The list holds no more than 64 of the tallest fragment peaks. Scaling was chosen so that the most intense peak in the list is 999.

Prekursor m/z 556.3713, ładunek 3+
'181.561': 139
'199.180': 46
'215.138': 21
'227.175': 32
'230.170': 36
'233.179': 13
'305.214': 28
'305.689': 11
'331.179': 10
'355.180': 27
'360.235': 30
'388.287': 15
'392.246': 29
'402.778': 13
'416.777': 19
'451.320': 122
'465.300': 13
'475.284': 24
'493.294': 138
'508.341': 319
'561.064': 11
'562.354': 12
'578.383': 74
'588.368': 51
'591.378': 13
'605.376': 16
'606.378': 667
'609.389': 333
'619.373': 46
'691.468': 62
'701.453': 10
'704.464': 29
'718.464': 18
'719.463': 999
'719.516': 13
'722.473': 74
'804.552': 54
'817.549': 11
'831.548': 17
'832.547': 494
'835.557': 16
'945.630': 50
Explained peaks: y1 at 451.32 | y2 at 508.34 | y3 at 609.39 | y4 at 722.47 | y5 at 835.56 | b1 at 392.25 | b2 at 493.29 | b3 at 606.38 | b4 at 719.46 | b5 at 832.55 | b6 at 945.63 | y3-H2O at 591.38 | y4-H2O at 704.46 | y5-H2O at 817.55 | b2-H2O at 475.28 | b3-H2O at 588.37 | b4-H2O at 701.45 | a2 at 465.30 | a3 at 578.38 | a4 at 691.47 | a5 at 804.55 | internal LL-CO at 199.18 | internal TL at 215.14 | internal LL at 227.18 | whole tag at 305.21
Likeliest peptide: [+304.2071]-STLLLLLTGK[+304.2071] 0.99
Monoisotopic mass: 1666.0890 Da
Intensity explained: 89%
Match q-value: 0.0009
Protein: ATP-binding cassette sub-family F member 1 (ABCF1, Q8NE71)
Protein's organism: Homo sapiens
Observed mass: 1666.092 Da
Order taken from the database: none

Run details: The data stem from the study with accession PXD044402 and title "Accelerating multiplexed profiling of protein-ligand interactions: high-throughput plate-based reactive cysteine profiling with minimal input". organism=Homo sapiens. Experimental condition: strain: HEK293T; material: cell lysate; extract: DBIA-labelled cysteine peptides, streptavidin enrichment. For digestion, trypsin was used. The measurements used Orbitrap Eclipse as the mass spectrometer and HCD for fragmentation.